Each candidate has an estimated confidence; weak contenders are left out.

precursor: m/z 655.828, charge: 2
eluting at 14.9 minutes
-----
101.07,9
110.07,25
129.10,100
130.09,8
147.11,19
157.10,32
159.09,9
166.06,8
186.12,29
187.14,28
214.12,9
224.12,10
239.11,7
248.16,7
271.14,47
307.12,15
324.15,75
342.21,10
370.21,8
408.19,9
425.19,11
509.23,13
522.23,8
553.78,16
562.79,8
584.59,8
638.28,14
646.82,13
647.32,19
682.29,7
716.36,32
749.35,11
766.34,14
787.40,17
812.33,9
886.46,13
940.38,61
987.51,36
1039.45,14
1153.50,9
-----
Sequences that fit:
  WHTVAPSEQQK (0.99)
Modified residues: none
Chemical formula: C58H87N17O18
Cleavages seen: 6 of 10
Source protein: Zinc finger MYND domain-containing protein 10 (ZMYND10, O75800)
Residues: 244-254
Protein's organism: Homo sapiens
Order not shown by the fragments: P6-Q10
Fragment annotation:
-----
101.07,9 "imm Q"
110.07,25 "imm H"
129.10,100 "y1-H2O"
130.09,8 "y1-NH3"
147.11,19 "y1"
157.10,32 "n/a"
159.09,9 "imm W"
166.06,8 "n/a"
186.12,29 "n/a"
187.14,28 "n/a"
214.12,9 "n/a"
224.12,10 "n/a"
239.11,7 "n/a"
248.16,7 "n/a"
271.14,47 "n/a"
307.12,15 "n/a"
324.15,75 "b2"
342.21,10 "n/a"
370.21,8 "n/a"
408.19,9 "n/a"
425.19,11 "b3"
509.23,13 "n/a"
522.23,8 "n/a"
553.78,16 "y10-H2O^2"
562.79,8 "y10^2"
584.59,8 "n/a"
638.28,14 "n/a"
646.82,13 "p-H2O^2"
647.32,19 "p-NH3^2"
682.29,7 "n/a"
716.36,32 "y6"
749.35,11 "n/a"
766.34,14 "n/a"
787.40,17 "y7"
812.33,9 "n/a"
886.46,13 "y8"
940.38,61 "n/a"
987.51,36 "y9"
1039.45,14 "n/a"
1153.50,9 "n/a"
-----

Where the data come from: The biological material was derived from Homo sapiens. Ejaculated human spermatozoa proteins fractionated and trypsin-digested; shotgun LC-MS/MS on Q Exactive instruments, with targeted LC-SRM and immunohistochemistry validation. The sample: material: ejaculated spermatozoa. enzyme=trypsin. The method of fragmentation was HCD.